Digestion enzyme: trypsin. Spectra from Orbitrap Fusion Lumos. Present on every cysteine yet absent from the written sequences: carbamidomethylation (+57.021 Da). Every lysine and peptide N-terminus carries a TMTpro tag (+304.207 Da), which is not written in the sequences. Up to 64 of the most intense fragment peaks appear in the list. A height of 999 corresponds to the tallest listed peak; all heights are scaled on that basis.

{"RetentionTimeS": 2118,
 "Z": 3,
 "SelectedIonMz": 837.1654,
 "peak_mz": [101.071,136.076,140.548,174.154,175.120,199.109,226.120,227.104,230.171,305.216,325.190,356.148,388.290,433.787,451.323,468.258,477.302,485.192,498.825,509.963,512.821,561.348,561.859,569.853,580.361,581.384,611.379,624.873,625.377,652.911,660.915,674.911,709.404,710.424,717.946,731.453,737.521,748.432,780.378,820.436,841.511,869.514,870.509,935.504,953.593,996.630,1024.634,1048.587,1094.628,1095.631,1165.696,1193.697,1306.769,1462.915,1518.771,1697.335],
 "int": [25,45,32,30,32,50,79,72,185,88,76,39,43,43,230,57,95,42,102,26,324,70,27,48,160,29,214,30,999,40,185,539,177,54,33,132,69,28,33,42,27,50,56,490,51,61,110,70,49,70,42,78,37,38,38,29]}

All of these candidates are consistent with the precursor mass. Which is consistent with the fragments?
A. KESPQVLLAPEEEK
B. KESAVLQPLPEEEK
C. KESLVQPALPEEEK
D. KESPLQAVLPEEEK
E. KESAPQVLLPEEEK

The answer is KESAPQVLLPEEEK, option E. For the b and y ions, the match counts are 9 for A, 13 for B, 11 for C, 11 for D and 16 for E.

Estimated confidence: high, 99%
Ions assigned:
  451.323 y_1
  580.361 y_2
  709.404 y_3
  935.504 y_5
  468.258 y_5^2+
  1048.587 y_6
  737.521 b_1
  433.787 b_2^2+
  953.593 b_3
  477.302 b_3^2+
  1024.634 b_4
  512.821 b_4^2+
  561.348 b_5^2+
  625.377 b_6^2+
  674.911 b_7^2+
  731.453 b_8^2+
  820.436 y_4-H2O
  199.109 int. PE-CO
  226.120 int. PQ
  227.104 int. PE
  325.190 int. PQV
  356.148 int. PEE
  485.192 int. PEEE
  101.071 imm. Q
  305.216 whole tag